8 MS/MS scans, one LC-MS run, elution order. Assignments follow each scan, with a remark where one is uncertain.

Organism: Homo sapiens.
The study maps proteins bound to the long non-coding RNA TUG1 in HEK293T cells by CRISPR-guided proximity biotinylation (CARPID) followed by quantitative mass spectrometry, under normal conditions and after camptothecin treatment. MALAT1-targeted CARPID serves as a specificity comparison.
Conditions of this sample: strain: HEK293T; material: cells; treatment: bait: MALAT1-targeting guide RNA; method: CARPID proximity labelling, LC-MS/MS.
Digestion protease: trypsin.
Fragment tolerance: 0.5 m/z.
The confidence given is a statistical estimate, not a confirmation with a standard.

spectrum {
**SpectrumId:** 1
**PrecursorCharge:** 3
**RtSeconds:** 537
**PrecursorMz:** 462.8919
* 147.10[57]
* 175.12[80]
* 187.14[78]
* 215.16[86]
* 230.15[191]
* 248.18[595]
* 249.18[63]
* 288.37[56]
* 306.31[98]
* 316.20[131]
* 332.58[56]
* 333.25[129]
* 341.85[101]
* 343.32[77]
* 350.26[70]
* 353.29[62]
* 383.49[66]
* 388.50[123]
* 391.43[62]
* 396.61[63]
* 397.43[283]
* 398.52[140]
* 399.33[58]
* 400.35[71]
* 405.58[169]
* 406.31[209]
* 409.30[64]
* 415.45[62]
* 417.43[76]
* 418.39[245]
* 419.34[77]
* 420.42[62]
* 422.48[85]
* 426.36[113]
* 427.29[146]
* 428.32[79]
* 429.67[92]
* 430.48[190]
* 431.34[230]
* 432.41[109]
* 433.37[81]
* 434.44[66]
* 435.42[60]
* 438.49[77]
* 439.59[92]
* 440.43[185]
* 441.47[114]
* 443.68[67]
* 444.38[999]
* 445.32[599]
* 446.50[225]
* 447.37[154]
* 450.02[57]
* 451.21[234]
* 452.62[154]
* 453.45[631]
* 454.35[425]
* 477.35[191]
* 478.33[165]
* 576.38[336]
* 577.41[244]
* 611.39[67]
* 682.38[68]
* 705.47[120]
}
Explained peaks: y2 (248.18); b4 (440.43); y6 (705.47); b7^2 (341.85); b6^2 (306.31); b7 (682.38); b6 (611.39); y1 (147.10)
Top candidate: SQHSGNAQVTQ[+0.9840]TK, probability 0.55; else SQHSGNAQ[+0.9840]VTQTK, probability 0.40
Same sequence; the site is what is uncertain.

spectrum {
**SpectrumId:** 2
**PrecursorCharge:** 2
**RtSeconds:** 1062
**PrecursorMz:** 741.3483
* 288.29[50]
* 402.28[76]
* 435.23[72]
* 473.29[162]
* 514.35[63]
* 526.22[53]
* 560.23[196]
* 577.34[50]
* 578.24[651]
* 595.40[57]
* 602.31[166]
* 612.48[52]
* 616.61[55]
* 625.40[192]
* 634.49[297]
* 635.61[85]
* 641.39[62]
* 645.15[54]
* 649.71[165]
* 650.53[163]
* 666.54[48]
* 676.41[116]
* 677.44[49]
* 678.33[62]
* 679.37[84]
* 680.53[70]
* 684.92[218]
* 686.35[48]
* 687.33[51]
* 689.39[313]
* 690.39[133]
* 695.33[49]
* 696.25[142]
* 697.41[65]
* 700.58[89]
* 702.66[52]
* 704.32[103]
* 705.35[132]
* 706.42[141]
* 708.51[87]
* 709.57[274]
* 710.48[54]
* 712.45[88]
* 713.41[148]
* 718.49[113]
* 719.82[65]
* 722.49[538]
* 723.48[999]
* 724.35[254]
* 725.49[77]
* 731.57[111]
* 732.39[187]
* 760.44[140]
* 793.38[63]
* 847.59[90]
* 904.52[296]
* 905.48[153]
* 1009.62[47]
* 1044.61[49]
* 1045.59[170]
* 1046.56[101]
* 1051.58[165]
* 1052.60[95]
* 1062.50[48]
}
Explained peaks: b5 (578.24); b7 (722.49); y6 (689.39); y12^2 (634.49); y9 (904.52); y13^2 (684.92); b5-18 (560.23); p-18^2 (732.39); y5 (602.31); y10 (1051.58); y4 (473.29); y9 iso1 (905.48); y7 (760.44); y6 iso1 (690.39); b7-18 (704.32); y10 iso1 (1052.60); y8 (847.59); y3 (402.28); b8 (793.38); y10^2 (526.22); y2 (288.29); b11-18 (1062.50)
Top candidate: ITSEM[+15.9949]GSASQ[+0.9840]ANIR, probability 0.98

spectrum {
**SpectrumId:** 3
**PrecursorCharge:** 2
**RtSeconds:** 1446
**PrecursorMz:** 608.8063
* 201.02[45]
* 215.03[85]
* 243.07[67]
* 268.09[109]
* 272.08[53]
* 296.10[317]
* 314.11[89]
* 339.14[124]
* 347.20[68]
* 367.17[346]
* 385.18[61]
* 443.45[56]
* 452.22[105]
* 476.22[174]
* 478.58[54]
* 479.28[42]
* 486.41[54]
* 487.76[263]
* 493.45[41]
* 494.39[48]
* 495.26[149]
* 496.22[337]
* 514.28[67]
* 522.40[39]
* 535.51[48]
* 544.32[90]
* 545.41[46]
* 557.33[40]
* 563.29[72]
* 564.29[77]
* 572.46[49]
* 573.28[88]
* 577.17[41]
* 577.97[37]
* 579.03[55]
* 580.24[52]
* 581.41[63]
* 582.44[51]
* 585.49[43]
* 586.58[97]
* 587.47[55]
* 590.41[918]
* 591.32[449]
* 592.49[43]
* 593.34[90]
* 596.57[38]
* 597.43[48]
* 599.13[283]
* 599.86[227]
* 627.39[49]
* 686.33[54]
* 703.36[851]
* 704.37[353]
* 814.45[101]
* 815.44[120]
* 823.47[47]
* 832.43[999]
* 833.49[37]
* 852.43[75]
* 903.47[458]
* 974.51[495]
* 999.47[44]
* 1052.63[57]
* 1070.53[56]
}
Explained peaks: y7 (832.43); y5 (590.41); y6 (703.36); y9 (974.51); y8 (903.47); y5 iso1 (591.32); y6 iso1 (704.37); b4-18 (367.17); b5-18 (496.22); b3-18 or y5^2 (296.10); y9^2 (487.76); p-18^2 (599.86); y4 (476.22); y7-17 (815.44); y8^2 (452.22); y7-18 (814.45); y10^2 (544.32); b3 (314.11); y5-17 (573.28); a2 (215.03); b8-18 (852.43); y3 (347.20); b2 (243.07); b5 (514.28); b4 (385.18); b10-18 (1052.63); y6-17 (686.33); b6 (627.39); b9 (999.47); y7 iso1 (833.49)
Top candidate: ELAAQ[+0.9840]LNEEAK, probability 0.85; else ELAAQLN[+0.9840]EEAK, probability 0.10
Same sequence; the site is what is uncertain.

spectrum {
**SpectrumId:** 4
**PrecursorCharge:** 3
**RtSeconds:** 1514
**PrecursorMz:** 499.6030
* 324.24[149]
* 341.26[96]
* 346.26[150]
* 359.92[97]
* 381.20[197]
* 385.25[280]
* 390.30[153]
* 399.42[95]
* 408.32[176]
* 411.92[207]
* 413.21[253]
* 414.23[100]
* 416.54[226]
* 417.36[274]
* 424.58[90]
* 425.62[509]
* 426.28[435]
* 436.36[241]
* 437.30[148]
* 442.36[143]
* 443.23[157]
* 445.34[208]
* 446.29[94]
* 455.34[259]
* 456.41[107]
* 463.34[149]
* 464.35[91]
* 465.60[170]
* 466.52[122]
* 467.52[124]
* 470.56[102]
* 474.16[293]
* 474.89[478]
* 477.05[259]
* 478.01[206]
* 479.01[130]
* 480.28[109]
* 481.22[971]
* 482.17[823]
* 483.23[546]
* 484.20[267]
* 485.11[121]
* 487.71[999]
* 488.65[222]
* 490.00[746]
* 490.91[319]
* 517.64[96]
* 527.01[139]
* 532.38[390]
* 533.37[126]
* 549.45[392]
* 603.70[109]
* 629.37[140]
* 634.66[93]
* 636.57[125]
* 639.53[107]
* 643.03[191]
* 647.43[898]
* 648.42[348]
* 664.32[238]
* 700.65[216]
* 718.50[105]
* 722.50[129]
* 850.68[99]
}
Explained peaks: y6 (647.43); b8^2 (425.62); y9^2 (474.89); b5 (549.45); y5 (532.38); y6 iso1 (648.42); b4 (436.36); y4 (445.34); b7^2 (390.30); y3 (346.26); y6-18 (629.37); b10^2 (527.01); y5 iso1 (533.37); y12^2 (636.57); y7 (718.50); y7^2 (359.92)
Top candidate: KPPLLN[+0.9840]N[+0.9840]ADSVQAK, probability 0.95

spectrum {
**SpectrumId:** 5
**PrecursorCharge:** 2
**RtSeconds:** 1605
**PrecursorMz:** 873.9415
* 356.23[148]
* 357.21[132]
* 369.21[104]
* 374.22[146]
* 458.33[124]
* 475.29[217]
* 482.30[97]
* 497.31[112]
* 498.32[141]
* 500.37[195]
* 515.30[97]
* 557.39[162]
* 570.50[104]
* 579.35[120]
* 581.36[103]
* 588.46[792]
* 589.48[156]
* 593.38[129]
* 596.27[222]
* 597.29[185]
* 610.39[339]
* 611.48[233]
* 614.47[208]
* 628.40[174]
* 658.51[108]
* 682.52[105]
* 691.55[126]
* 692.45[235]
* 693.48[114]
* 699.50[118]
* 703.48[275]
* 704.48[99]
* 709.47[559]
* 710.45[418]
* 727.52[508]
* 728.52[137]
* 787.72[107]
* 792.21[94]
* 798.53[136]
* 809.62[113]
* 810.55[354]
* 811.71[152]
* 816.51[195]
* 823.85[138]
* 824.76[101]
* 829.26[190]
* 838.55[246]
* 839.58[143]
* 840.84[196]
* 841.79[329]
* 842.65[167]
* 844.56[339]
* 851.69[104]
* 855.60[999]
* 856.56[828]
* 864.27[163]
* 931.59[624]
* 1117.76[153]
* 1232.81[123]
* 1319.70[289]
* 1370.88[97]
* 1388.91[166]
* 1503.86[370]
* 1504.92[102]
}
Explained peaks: y9 (931.59); b15 (1503.86); y8 (844.56); y13 (1319.70); b8 (816.51); b14 (1388.91); y5 (557.39); y11 (1117.76); b5-17 (498.32); b8-18 (798.53); y4 (458.33); y12 (1232.81); b7-18 (699.50); b5-18 (497.31); y6 (658.51); b15 iso1 (1504.92); b5 (515.30); b14-18 (1370.88)
Top candidate: LSQVSDSVSGQ[+0.9840]TVVDPK, probability 0.98

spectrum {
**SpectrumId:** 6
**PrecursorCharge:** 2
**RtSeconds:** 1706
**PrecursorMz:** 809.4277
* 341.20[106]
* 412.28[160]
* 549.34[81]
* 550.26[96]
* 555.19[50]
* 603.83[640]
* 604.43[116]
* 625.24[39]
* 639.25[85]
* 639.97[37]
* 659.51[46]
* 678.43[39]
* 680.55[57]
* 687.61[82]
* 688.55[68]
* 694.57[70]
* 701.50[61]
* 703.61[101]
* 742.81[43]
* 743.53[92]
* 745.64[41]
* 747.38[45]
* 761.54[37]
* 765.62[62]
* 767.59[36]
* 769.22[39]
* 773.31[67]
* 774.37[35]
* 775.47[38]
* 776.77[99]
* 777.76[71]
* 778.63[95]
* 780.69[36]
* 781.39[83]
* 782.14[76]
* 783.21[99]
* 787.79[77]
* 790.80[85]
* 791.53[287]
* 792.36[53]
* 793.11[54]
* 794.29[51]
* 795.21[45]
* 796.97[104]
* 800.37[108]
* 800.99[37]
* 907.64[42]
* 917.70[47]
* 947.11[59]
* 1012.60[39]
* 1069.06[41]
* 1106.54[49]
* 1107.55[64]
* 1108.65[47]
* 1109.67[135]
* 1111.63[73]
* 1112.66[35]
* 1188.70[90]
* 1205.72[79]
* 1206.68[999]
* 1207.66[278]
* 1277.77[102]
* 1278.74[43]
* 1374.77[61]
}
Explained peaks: y12 (1206.68); y12^2 (603.83); y12 iso1 (1207.66); b4 (412.28); y11 (1109.67); b3 (341.20); y13 (1277.77); b7 or y14^2 (703.61); y12-18 (1188.70); y13^2 (639.25); b14 (1374.77); y7 (701.50); b9 (917.70); y13 iso1 (1278.74); y10 (1012.60)
Top candidate: VLQAPPPDVGN[+0.9840]GEVPK, probability 0.90

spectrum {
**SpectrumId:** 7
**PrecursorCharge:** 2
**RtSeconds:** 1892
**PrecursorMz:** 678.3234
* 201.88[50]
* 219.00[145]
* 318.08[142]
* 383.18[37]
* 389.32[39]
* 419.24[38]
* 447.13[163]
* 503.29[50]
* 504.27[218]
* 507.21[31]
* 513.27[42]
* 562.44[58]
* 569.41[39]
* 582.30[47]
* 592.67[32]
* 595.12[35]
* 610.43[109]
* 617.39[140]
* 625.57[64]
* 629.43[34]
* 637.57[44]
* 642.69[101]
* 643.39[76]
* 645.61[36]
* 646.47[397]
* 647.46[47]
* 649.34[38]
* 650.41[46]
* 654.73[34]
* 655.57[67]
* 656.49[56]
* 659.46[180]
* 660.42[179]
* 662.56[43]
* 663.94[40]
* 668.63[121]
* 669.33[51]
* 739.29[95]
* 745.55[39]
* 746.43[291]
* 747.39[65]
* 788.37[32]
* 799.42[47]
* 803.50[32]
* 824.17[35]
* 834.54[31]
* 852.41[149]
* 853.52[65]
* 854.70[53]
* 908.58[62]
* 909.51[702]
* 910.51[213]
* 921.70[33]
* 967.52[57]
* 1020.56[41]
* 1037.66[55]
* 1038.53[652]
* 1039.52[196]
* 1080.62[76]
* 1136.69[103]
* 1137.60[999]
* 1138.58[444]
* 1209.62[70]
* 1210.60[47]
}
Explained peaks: y9 (1137.60); y7 (909.51); y8 (1038.53); y9 iso1 (1138.58); y6 (746.43); y4 (504.27); y7 iso1 (910.51); y8 iso1 (1039.52); b4 (447.13); b7 (852.41); b2 (219.00); b3 (318.08); y5 (617.39); b5 (610.43); y10^2 (642.69); b6 (739.29); b9 (1080.62); b10 (1209.62); y6 iso1 (747.39); b7 iso1 (853.52); b8 (967.52); p-18^2 (669.33); a5 (582.30); b10 iso1 (1210.60); y8-18 (1020.56); y3 (389.32); y9^2 (569.41); a4 (419.24); b7-18 (834.54)
Top candidate: AM[+15.9949]VEYEIDLQ[+0.9840]K, probability 0.99

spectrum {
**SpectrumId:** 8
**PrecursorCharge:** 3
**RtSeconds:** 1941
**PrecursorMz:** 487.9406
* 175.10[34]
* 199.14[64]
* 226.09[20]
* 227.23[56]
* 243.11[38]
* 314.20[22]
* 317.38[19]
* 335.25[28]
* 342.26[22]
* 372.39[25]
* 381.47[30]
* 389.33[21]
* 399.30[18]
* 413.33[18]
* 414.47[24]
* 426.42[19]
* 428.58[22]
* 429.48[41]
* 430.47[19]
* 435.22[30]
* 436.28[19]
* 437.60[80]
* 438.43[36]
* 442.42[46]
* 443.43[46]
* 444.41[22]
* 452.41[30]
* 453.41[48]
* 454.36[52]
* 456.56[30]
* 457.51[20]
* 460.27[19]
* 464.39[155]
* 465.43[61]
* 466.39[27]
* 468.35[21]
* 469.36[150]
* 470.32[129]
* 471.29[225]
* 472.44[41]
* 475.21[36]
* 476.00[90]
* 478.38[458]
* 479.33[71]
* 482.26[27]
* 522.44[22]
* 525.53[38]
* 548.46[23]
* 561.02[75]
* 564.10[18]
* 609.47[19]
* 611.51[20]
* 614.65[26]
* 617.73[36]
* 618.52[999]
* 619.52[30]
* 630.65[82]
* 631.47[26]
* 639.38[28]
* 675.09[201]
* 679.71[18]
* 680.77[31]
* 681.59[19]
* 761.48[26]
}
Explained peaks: y11^2 (618.52); y12^2 (675.09); y8^2 (476.00); a2 (199.14); b2 (227.23); y1 (175.10); b3 (342.26); y4 (522.44); a3 (314.20); b6 (611.51)
Top candidate: ILDAVVAQ[+0.9840]EPLHR, probability 0.90